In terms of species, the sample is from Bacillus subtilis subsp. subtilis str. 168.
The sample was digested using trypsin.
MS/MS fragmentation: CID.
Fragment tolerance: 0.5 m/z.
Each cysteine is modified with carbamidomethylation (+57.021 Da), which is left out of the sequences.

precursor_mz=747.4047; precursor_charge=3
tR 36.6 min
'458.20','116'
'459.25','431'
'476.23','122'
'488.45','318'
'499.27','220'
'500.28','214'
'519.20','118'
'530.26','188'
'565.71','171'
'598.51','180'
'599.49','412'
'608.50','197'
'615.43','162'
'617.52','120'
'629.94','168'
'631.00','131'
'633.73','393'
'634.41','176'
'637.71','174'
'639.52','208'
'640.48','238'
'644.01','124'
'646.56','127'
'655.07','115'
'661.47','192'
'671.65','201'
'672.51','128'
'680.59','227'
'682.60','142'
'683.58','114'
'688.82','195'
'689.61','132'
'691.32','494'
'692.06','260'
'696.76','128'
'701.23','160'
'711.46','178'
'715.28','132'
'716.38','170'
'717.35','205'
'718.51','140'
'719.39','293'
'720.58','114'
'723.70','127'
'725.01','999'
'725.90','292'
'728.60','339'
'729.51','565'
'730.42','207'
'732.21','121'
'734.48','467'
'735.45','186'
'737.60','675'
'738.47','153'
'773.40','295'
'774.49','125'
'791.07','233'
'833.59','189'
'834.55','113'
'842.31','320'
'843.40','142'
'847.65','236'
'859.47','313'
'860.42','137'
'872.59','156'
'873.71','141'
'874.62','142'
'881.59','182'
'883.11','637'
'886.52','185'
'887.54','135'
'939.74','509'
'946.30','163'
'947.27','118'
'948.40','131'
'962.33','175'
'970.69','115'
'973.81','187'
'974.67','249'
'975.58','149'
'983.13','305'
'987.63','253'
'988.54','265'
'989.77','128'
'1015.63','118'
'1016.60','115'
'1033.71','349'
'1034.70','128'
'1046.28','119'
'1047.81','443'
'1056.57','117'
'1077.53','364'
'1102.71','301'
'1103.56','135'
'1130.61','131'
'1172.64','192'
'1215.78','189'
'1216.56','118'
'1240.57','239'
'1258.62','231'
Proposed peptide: not identified
Precursor neutral mass: 2239.192 Da